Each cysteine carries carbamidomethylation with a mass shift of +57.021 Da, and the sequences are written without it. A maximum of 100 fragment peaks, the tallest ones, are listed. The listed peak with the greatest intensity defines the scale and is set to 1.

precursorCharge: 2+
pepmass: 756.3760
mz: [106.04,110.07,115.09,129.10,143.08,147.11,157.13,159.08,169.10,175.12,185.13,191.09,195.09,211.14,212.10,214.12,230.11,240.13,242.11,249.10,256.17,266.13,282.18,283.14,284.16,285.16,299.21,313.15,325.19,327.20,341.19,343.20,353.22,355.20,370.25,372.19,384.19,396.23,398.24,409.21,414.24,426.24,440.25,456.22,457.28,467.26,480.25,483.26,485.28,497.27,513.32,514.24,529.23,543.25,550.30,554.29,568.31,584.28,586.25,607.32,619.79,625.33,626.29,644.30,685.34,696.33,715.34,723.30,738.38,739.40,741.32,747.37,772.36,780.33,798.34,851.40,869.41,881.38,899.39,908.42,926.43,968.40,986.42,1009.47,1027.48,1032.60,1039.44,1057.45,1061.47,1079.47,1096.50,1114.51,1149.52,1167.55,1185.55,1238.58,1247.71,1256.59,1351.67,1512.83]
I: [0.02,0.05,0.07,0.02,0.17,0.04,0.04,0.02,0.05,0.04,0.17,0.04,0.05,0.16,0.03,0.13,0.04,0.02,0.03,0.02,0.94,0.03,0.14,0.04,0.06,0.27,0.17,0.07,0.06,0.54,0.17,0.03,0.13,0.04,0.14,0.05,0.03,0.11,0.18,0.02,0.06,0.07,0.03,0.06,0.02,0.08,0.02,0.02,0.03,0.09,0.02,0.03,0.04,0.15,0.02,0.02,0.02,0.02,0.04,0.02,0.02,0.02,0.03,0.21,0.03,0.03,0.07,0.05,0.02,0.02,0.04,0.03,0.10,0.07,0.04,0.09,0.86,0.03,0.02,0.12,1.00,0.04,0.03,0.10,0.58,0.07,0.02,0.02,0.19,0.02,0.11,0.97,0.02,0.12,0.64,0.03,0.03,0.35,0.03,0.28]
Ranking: {"AALAASTGPGATSDGHK": 0.99}
Mods: none
Elemental formula: C62H102N20O24
Mass error: -0.1 ppm
Bond coverage: 14 of 16
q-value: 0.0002
Source protein: Phosphoenolpyruvate-protein phosphotransferase (ptsI, A0ABY3ZB37)
Location: 244-260
Protein's organism: Streptomyces rimosus
Precursor neutral mass: 1510.737 Da
Residues whose order the peaks leave open: G15-H16
Matched peaks:
* 147.11 = y1
* 341.19 = y3
* 456.22 = y4
* 543.25 = y5
* 644.30 = y6
* 715.34 = y7
* 772.36 = y8
* 869.41 = y9
* 926.43 = y10
* 1027.48 = y11
* 514.24 = y11²⁺
* 1114.51 = y12
* 1185.55 = y13
* 1256.59 = y14
* 685.34 = y15²⁺
* 143.08 = b2
* 256.17 = b3
* 327.20 = b4
* 398.24 = b5
* 129.10 = y1-H2O
* 626.29 = y6-H2O
* 851.40 = y9-H2O
* 908.42 = y10-H2O
* 1009.47 = y11-H2O
* 1096.50 = y12-H2O
* 1167.55 = y13-H2O
* 584.28 = y13-H2O²⁺
* 1238.58 = y14-H2O
* 619.79 = y14-H2O²⁺
* 1351.67 = y15-H2O
* 467.26 = b6-H2O
* 568.31 = b7-H2O
* 625.33 = b8-H2O
* 115.09 = a2
* 299.21 = a4
* 370.25 = a5
* 747.37 = parent-H2O²⁺
* 157.13 = internal AL-CO
* 159.08 = internal AS
* 185.13 = internal AL
* 195.09 = internal GH
* 212.10 = internal GPG
* 230.11 = internal AAS
* 283.14 = internal GPGA
* 313.15 = internal TGPG
* 343.20 = internal LAAS
* 529.23 = internal PGATSD
* 110.07 = imm(H)

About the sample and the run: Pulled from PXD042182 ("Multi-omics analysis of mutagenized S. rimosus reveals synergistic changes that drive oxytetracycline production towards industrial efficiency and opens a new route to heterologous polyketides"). Species sampled: Streptomyces rimosus subsp. rimosus. The sample: material: cells. The enzyme used for digestion was trypsin. For these measurements the instrument was Q Exactive HF. Fragment m/z values are singly charged equivalents where a charge could be assigned, and as recorded otherwise.